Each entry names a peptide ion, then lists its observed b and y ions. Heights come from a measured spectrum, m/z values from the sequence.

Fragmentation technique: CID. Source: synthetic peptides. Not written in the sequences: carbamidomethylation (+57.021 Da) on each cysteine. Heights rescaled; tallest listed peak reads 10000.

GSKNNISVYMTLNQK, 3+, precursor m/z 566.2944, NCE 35
x=273.156 y=200 "b3"
x=275.171 y=500 "y2"
x=302.177 y=200 "y5(2+)"
x=307.666 y=500 "b6(2+)"
x=351.182 y=700 "b7(2+)"
x=367.697 y=1100 "y6(2+)"
x=387.199 y=2100 "b4"
x=389.214 y=10000 "y3"
x=400.717 y=3000 "b8(2+)"
x=449.229 y=5000 "y7(2+)"
x=482.248 y=4299 "b9(2+)"
x=498.763 y=1000 "y8(2+)"
x=501.242 y=500 "b5"
x=502.298 y=3501 "y4"
x=542.279 y=2000 "y9(2+)"
x=547.769 y=6201 "b10(2+)"
x=598.821 y=3701 "y10(2+)"
x=603.346 y=5601 "y5"
x=614.326 y=1801 "b6"
x=654.834 y=8901 "b12(2+)"
x=655.842 y=1500 "y11(2+)"
x=701.358 y=1400 "b7"
x=711.856 y=1300 "b13(2+)"
x=712.864 y=200 "y12(2+)"
x=734.387 y=4800 "y6"
x=775.885 y=1500 "b14(2+)"
x=776.911 y=800 "y13(2+)"
x=800.426 y=3601 "b8"
x=820.427 y=100 "y14(2+)"
x=897.450 y=3899 "y7"
x=963.489 y=700 "b9"
x=996.518 y=600 "y8"
x=1083.550 y=700 "y9"
x=1195.578 y=100 "b11"

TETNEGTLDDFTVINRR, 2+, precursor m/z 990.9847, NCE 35
x=331.220 y=100 "y2"
x=332.145 y=100 "b3"
x=445.263 y=200 "y3"
x=446.188 y=200 "b4"
x=510.783 y=2400 "y8(2+)"
x=558.347 y=600 "y4"
x=568.296 y=100 "y9(2+)"
x=575.231 y=600 "b5"
x=624.838 y=300 "y10(2+)"
x=632.252 y=300 "b6"
x=657.415 y=100 "y5"
x=675.362 y=400 "y11(2+)"
x=703.873 y=7700 "y12(2+)"
x=733.300 y=300 "b7"
x=758.463 y=300 "y6"
x=846.384 y=2800 "b8"
x=875.940 y=8799 "y15(2+)"
x=903.929 y=200 "b16(2+)"
x=905.532 y=10000 "y7"
x=940.461 y=500 "y16(2+)"
x=961.411 y=2900 "b9"
x=1020.559 y=5698 "y8"
x=1076.438 y=1801 "b10"
x=1135.585 y=300 "y9"
x=1223.506 y=200 "b11"
x=1248.670 y=100 "y10"
x=1406.739 y=100 "y12"
x=1806.850 y=600 "b16"

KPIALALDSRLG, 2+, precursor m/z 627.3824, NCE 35
x=226.155 y=700 "b2"
x=297.702 y=100 "b6(2+)"
x=339.239 y=700 "b3"
x=345.224 y=200 "y3"
x=366.206 y=200 "y7(2+)"
x=410.276 y=1200 "b4"
x=411.758 y=300 "b8(2+)"
x=432.257 y=10000 "y4"
x=455.274 y=200 "b9(2+)"
x=458.267 y=200 "y9(2+)"
x=523.360 y=2400 "b5"
x=533.324 y=2900 "b10(2+)"
x=547.283 y=2200 "y5"
x=563.335 y=1400 "y11(2+)"
x=589.866 y=3101 "b11(2+)"
x=594.397 y=2400 "b6"
x=660.367 y=2500 "y6"
x=707.481 y=1100 "b7"
x=731.405 y=4500 "y7"
x=822.508 y=7100 "b8"
x=844.489 y=3000 "y8"
x=909.540 y=200 "b9"
x=915.526 y=3601 "y9"
x=1028.610 y=2000 "y10"
x=1125.663 y=3000 "y11"